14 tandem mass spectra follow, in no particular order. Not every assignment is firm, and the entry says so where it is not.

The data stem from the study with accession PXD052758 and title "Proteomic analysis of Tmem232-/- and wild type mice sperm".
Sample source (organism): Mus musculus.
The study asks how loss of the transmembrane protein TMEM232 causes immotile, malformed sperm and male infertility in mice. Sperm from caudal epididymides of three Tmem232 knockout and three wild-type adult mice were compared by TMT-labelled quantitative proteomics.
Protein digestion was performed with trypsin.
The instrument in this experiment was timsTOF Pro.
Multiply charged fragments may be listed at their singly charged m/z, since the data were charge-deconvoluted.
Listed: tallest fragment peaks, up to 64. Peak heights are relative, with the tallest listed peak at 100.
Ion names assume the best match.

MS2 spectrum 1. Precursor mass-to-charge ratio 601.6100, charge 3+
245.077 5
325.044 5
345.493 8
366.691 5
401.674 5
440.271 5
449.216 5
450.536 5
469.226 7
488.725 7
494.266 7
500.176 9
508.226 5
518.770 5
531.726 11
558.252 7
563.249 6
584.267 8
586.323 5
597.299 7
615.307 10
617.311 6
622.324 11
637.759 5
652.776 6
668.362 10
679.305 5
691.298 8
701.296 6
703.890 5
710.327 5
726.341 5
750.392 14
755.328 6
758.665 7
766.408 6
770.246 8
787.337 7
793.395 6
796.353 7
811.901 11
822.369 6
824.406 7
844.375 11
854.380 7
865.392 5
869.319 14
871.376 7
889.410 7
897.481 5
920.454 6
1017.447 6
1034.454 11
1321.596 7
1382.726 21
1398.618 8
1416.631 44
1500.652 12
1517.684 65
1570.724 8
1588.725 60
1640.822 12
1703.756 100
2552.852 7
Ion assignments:
y(4)	494.266
y(5)	622.324
y(6)	750.392
y(12)	1416.631
y(13)	1517.684
y(14)	1588.725
y(15)	1703.756
b(8)	869.319
y(12)-H2O	1398.618
y(13)-NH3	1500.652
y(14)-H2O	1570.724
Peptide: VDATEESDLAQQYGVR plus a sodium ion in place of a proton (+21.982 Da), site not determined
Match confidence: very likely, 90%
Other possibilities: none in contention
Species: Mus musculus

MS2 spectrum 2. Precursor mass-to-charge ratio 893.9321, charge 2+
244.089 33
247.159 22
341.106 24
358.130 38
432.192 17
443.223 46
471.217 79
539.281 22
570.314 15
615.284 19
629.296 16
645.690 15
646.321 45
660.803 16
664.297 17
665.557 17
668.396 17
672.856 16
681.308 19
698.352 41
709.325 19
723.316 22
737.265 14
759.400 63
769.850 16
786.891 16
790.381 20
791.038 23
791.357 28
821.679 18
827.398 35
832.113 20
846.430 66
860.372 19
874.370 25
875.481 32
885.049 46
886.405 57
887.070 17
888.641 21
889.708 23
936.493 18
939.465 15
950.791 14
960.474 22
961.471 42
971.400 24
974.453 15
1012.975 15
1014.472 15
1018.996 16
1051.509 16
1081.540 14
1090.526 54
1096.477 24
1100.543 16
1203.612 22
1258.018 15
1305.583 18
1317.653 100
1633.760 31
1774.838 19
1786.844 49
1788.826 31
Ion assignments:
y(6)	646.321
y(7)	759.400
y(8)	846.430
y(9)	960.474
b(2)	244.089
b(3)	358.130
b(4)	471.217
b(6)	698.352
b(7)	827.398
y(6)-NH3	629.296
b(3)-NH3	341.106
b(6)-NH3	681.308
a(4)	443.223
p	1786.844
Peptide: N(deam)QNINLENSLGDVEAR
Match confidence: likely, 75%
Other possibilities: NQN(deam)INLENSLGDVEAR (long shot, 10%); NQ(deam)NINLENSLGDVEAR (long shot, 10%)
The site of the modification is ambiguous.
Species: Mus musculus

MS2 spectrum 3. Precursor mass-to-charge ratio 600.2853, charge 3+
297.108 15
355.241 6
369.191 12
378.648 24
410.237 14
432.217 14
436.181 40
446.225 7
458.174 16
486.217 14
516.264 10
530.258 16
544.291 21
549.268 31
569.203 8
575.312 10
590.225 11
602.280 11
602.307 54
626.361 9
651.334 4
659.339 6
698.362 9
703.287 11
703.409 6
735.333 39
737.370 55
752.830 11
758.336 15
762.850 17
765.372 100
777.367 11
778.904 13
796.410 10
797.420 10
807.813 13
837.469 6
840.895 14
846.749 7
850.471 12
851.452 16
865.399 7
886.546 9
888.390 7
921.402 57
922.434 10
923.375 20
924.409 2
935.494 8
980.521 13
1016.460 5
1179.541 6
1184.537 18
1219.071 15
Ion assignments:
y(3)	436.181
y(4)	549.268
y(6)	735.333
y(8)	921.402
b(3)	355.241
b(5)	602.307
b(6)	765.372
b(8)	935.494
b(10)	1179.541
y(9)-H2O	1016.460
a(6)	737.370
Peptide: RVVC(cam)SYLGEN(deam)ALC(cam)EK
Match confidence: near certain, 99%
Other possibilities: none in contention
Modifications: carbamidomethylation on C4, deamidation on N10 and carbamidomethylation on C13 | Formula: C75H123N21O26S2 | Intensity explained: 44% | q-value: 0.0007

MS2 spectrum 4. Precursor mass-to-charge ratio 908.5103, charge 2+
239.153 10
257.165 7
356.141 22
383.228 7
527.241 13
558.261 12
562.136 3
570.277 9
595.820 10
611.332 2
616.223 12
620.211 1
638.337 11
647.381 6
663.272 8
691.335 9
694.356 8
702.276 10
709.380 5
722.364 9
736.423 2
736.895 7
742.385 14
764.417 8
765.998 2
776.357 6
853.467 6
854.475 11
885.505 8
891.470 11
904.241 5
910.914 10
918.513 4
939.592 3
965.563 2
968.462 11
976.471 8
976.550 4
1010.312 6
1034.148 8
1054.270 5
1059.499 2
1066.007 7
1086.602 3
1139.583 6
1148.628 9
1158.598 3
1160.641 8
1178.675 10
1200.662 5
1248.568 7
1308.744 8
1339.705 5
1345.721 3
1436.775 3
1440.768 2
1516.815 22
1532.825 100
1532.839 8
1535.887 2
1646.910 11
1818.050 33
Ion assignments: no ion series assigned
Peptide: unassigned

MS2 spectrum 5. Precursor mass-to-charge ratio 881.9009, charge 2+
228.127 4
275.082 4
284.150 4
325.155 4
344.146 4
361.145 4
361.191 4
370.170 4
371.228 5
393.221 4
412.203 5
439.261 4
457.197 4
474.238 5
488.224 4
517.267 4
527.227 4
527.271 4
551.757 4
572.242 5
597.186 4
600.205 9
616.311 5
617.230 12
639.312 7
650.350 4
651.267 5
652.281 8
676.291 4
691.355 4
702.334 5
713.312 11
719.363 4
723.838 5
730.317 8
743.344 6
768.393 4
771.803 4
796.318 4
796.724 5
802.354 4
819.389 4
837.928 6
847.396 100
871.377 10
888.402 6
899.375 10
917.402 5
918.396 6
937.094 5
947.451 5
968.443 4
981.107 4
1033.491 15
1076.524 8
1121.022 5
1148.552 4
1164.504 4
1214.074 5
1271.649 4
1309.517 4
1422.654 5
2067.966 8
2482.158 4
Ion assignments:
y(5)	651.267
y(7)	847.396
y(8)	1033.491
b(4)	457.197
b(5)	617.230
b(6)	730.317
b(3)-H2O	325.155
b(5)-NH3	600.205
b(7)-NH3	899.375
Peptide: NN(deam)INC(cam)LWPVSC(cam)QEK
Match confidence: long shot, 30%
Other possibilities: N(deam)NINC(cam)LWPVSC(cam)QEK (long shot, 10%)
The site of the modification is ambiguous.

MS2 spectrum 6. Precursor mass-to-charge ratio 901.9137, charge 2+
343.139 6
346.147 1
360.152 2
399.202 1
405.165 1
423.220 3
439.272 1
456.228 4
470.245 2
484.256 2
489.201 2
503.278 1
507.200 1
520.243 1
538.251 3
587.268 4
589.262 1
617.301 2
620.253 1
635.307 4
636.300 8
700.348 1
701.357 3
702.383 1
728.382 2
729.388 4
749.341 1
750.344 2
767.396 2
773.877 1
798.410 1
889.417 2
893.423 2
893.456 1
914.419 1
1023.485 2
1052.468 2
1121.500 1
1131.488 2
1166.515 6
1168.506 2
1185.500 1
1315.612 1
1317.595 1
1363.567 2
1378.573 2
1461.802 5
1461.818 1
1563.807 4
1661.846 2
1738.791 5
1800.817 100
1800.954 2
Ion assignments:
y(3)	423.220
y(4)	538.251
y(5)	635.307
y(6)	749.341
y(9)	1185.500
b(9)	1168.506
y(4)-H2O	520.243
y(5)-H2O	617.301
b(11)-NH3	1363.567
Peptide: MQ(deam)LIMLC(cam)YNPDFEK
Match confidence: toss-up, 45%
Other possibilities: MQLIMLC(cam)YNPDFEK as its M+1 isotope (long shot, 20%)
Deamidation and a 13C precursor both add about 1 Da.

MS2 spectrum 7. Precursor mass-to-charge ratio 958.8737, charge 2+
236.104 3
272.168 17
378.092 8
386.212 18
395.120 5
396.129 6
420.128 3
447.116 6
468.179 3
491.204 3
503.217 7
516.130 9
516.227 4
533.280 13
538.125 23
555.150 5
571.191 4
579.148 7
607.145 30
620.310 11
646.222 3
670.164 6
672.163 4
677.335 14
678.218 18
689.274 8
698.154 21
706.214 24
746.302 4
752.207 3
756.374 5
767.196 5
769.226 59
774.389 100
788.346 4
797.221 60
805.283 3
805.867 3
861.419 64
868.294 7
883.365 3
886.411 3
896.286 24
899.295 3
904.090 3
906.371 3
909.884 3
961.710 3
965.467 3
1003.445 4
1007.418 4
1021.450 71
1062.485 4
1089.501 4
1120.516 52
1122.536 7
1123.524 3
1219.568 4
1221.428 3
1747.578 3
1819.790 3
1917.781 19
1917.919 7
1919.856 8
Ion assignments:
y(2)	272.168
y(3)	386.212
y(4)	533.280
y(5)	620.310
y(6)	677.335
y(7)	774.389
y(8)	861.419
y(9)	1021.450
y(10)	1120.516
y(11)	1219.568
y(15)^2	883.365
b(3)	378.092
b(4)	538.125
b(5)	698.154
b(6)	797.221
b(7)	896.286
y(7)-H2O	756.374
y(9)-H2O	1003.445
a(6)	769.226
a(7)	868.294
Peptide: C(triox)PEC(cam)C(cam)VVC(cam)SPGSFNPR
Match confidence: very likely, 90%
Other possibilities: none in contention
Modifications: trioxidation on C1, carbamidomethylation on C4, carbamidomethylation on C5 and carbamidomethylation on C8 | Formula: C75H117N23O28S4 | Intensity explained: 69% | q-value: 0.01 | Species: Mus musculus

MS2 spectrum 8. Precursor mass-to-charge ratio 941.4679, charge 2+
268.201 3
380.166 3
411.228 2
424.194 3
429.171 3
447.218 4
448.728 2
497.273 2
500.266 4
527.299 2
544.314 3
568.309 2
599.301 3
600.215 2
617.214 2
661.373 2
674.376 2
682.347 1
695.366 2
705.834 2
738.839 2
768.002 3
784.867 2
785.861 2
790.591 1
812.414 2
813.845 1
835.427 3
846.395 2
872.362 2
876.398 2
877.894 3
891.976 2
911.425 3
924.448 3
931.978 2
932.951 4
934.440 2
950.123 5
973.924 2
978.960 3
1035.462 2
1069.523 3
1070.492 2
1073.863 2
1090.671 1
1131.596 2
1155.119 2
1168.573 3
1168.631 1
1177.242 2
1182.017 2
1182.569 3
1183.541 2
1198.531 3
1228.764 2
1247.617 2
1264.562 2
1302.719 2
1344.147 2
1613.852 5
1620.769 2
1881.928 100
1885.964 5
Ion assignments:
y(4)	447.218
y(10)	1198.531
y(14)^2	784.867
b(5)	500.266
b(8)	835.427
y(16)-NH3^2	876.398
p-NH3^2	932.951
Peptide: LTVADALEPVQFEDGQK plus a sodium ion in place of a proton (+21.982 Da), site not determined
Match confidence: toss-up, 40%
Other possibilities: none in contention

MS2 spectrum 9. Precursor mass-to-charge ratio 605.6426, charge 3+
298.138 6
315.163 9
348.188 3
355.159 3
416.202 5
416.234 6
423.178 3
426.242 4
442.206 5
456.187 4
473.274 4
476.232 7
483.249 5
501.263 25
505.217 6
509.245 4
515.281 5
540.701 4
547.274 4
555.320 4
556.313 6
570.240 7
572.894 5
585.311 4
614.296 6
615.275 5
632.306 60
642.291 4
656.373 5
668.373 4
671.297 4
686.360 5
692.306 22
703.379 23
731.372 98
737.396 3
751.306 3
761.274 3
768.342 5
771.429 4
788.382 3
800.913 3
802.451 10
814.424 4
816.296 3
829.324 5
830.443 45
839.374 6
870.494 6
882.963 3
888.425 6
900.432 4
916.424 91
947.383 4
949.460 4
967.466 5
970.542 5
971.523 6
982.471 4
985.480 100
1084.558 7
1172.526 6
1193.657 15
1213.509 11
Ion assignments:
y(4)	476.232
y(6)	692.306
y(8)	888.425
y(9)	985.480
y(10)	1084.558
b(3)	315.163
b(5)	501.263
b(6)	632.306
b(7)	731.372
b(8)	830.443
y(9)-H2O	967.466
b(3)-NH3	298.138
b(5)-H2O	483.249
b(6)-H2O	614.296
b(6)-NH3	615.275
a(7)	703.379
a(8)	802.451
Peptide: KGESVMVVPT(-h2o)LSEEEAK
Match confidence: very likely, 85%
Other possibilities: none in contention
Modifications: dehydration on T10 | Formula: C78H131N19O28S | Intensity explained: 59% | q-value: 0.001 | Species: Mus musculus

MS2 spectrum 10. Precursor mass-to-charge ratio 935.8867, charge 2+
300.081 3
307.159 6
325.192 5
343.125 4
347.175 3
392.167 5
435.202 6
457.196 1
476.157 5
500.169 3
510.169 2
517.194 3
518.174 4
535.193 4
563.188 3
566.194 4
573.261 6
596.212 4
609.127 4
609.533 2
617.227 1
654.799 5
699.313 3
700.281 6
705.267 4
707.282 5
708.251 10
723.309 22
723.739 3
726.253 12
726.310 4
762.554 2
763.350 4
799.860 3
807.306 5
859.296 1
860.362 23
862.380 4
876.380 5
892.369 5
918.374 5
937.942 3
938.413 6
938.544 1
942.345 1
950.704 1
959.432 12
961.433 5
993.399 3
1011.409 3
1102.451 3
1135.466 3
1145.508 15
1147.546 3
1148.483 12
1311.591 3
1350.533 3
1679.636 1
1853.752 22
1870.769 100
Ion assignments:
y(3)	435.202
y(6)	723.309
y(7)	860.362
y(8)	959.432
y(9)	1145.508
y(9)^2	573.261
y(10)^2	654.799
y(15)^2	892.369
b(5)	476.157
b(6)	563.188
b(7)	726.253
b(9)	1011.409
b(10)	1148.483
b(4)-H2O	343.125
b(7)-H2O	708.251
b(9)-H2O	993.399
b(15)-NH3	1679.636
p	1870.769
Peptide: SADSN(deam)SYWVHNSSEMR
Match confidence: near certain, 98%
Other possibilities: none in contention
Modifications: deamidation on N5 | Formula: C77H111N23O30S | Intensity explained: 61% | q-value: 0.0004 | Species: Mus musculus

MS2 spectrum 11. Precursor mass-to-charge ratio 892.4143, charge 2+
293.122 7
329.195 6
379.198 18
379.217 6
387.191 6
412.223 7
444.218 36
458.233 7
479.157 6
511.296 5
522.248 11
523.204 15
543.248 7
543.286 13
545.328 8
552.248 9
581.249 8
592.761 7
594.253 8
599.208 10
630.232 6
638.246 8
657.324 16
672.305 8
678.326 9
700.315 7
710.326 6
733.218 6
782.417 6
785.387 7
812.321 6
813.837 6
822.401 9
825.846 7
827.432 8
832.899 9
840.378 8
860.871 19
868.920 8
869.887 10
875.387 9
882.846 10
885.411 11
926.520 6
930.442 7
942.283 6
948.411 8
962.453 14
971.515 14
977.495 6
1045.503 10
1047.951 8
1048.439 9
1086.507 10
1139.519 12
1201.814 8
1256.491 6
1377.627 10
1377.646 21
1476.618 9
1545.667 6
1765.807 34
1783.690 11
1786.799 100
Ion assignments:
y(3)	387.191
y(4)	444.218
y(5)	543.286
y(6)	657.324
y(10)	1086.507
y(12)	1377.646
b(5)-H2O	552.248
Peptide: TTGFYQNN(deam)SLNVGPDR
Match confidence: toss-up, 45%
Other possibilities: TTGFYQN(deam)NSLNVGPDR (toss-up, 40%)
The site of the modification is ambiguous.
Species: Mus musculus

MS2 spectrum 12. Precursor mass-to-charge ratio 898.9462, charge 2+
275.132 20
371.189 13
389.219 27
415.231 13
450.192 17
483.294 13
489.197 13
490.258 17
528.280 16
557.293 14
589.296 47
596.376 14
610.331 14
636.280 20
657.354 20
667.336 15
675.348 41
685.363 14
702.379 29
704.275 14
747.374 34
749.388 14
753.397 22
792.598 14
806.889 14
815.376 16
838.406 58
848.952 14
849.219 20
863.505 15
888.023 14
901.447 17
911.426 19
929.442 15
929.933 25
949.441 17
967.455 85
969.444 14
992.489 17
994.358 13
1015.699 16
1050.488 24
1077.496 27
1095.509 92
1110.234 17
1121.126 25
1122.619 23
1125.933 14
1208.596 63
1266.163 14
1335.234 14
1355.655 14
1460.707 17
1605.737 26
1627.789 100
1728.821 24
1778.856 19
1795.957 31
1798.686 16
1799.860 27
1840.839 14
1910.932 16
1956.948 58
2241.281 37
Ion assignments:
y(5)	528.280
y(6)	675.348
y(7)	838.406
y(8)	967.455
y(9)	1095.509
y(10)	1208.596
y(11)	1355.655
y(13)^2	806.889
b(5)	589.296
b(6)	702.379
y(8)-H2O	949.441
y(9)-H2O	1077.496
b(6)-NH3	685.363
QFL internal	389.219
Peptide: ALEQFLQEYFD(-h2o)GNLK
Match confidence: likely, 75%
Other possibilities: none in contention

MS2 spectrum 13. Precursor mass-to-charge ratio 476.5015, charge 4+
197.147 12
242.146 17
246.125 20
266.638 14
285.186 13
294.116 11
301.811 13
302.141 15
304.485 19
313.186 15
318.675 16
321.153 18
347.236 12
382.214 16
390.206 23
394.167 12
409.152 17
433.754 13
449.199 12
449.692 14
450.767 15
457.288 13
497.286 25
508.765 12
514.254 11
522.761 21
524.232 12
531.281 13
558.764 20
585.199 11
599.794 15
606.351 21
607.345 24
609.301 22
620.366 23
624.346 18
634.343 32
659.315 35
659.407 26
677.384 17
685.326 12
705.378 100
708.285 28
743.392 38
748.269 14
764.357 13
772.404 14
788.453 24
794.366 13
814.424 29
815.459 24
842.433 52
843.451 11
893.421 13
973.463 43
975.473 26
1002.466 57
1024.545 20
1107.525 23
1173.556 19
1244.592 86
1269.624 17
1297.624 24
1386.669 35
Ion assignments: no ion series assigned
Peptide: unassigned

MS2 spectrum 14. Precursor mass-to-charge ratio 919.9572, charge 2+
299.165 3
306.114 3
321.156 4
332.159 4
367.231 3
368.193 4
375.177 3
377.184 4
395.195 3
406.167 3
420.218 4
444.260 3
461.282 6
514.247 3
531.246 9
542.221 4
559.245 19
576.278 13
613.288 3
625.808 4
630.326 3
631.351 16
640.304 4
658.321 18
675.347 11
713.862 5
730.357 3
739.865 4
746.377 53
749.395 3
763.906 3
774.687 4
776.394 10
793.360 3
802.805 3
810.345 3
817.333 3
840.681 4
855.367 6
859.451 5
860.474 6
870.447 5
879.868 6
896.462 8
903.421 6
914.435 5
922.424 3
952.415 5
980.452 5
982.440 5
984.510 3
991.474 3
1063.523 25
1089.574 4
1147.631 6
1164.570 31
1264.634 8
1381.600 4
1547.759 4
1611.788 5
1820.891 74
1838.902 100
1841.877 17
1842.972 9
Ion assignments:
y(6)	631.351
y(7)	746.377
y(10)	1063.523
y(11)	1164.570
y(13)^2	713.862
y(15)	1611.788
b(5)	576.278
b(6)	675.347
b(7)	776.394
b(9)	980.452
b(5)-NH3	559.245
b(6)-NH3	658.321
p	1838.902
TGM(ox) internal	306.114
NYV internal	377.184
Peptide: QVANYVTGM(ox)IN(deam)GNTAIR
Match confidence: near certain, 99%
Other possibilities: none in contention
Modifications: oxidation on M9 and deamidation on N11 | Formula: C77H127N23O27S | Intensity explained: 52% | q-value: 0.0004 | Species: Mus musculus